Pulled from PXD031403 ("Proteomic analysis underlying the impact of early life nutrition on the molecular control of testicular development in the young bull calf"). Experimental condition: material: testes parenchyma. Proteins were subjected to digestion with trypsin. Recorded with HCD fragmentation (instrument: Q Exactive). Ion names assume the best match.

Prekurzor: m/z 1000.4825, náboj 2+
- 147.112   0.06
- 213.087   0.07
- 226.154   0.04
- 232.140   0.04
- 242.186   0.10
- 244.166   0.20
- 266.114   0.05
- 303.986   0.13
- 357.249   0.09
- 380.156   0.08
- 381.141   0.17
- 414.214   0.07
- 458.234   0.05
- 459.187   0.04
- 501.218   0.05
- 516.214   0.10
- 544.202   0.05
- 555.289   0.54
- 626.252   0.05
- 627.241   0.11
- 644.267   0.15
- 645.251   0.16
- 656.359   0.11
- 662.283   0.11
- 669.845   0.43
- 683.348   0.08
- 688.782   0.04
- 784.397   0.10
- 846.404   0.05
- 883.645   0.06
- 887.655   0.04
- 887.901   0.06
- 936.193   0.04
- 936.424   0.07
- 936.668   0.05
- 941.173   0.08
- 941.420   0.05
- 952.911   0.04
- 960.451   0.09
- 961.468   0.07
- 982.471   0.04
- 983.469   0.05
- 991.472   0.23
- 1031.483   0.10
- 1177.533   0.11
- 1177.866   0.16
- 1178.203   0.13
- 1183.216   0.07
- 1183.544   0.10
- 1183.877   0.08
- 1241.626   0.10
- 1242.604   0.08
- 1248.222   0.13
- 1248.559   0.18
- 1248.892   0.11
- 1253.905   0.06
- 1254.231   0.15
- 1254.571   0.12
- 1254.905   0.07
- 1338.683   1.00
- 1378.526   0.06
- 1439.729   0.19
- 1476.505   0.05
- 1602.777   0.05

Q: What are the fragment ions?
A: {"y(2) +GR": 232.140, "y(4) +PE": 458.234, "y(5) +P": 555.289, "y(6) +Q": 683.348, "y(7) +Y": 846.404, "y(8) +N": 960.451, "y(9) +A": 1031.483, "y(11) +PI": 1241.626, "y(12) +P": 1338.683, "y(12)(2+)": 669.845, "y(13) +T": 1439.729, "y(14) +Y": 1602.777, "b(6)": 662.283, "b(3)-NH3": 266.114, "b(4)-H2O": 380.156, "b(4)-NH3": 381.141, "b(5)-NH3": 544.202, "b(6)-H2O": 644.267, "b(6)-NH3": 645.251, "precursor-H2O(2+)": 991.472, "int. PD": 213.087}

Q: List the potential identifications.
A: QGPDYTPPIANYQPPEGR
Chance of being right: 0.99
Alternatives: n/a

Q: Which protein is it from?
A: Large ribosomal subunit protein mL40 (MRPL40, A0AAA9SEM5), residues 453 to 470.

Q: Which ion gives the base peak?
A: mz=1338.683; ion=y(12); description=the last 12 residues (PPIANYQPPEGR), charge 1+

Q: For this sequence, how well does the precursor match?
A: We calculate m/z 1000.4791, so the error is +3.4 ppm.